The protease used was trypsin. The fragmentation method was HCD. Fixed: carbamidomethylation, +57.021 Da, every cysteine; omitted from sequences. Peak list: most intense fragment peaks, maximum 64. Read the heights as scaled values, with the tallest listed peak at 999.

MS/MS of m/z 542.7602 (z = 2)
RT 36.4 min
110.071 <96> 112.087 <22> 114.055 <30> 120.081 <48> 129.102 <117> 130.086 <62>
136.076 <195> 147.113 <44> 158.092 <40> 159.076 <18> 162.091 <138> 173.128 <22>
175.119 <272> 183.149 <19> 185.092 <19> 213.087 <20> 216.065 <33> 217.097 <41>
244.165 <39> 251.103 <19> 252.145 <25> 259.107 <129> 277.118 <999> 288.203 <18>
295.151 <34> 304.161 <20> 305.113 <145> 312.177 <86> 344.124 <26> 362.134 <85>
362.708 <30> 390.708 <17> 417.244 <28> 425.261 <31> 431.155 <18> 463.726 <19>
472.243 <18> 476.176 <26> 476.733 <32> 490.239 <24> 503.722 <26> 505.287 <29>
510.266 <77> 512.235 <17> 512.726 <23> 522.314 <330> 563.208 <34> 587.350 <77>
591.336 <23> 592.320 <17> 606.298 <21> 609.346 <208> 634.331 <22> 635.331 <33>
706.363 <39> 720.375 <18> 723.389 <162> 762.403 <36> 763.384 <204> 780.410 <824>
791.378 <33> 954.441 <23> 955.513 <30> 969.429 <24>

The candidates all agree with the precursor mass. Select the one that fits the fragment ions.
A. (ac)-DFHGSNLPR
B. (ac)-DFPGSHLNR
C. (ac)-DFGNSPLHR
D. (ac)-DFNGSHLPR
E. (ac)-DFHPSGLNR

The answer is (ac)-DFGNSPLHR, option C. How many b and y ions does each candidate match? 4 for A, 4 for B, 12 for C, 8 for D and 4 for E.

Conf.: secure, 99%
Peak labels: imm(H) = 110.071, imm(R-NH3) = 112.087, imm(F) = 120.081, y1-NH3 = 158.092, y1 = 175.119, internal SP = 185.092, a2 = 277.118, y2-NH3 = 295.151, b2 = 305.113, y2 = 312.177, b3-H2O = 344.124, b3 = 362.134, y7++ = 390.708, y3 = 425.261, b4 = 476.176, y4-NH3 = 505.287, y4 = 522.314, b5 = 563.208, y5-H2O = 591.336, y5-NH3 = 592.320, y5 = 609.346, y6-NH3 = 706.363, y6 = 723.389, y7-H2O = 762.403, y7-NH3 = 763.384, y7 = 780.410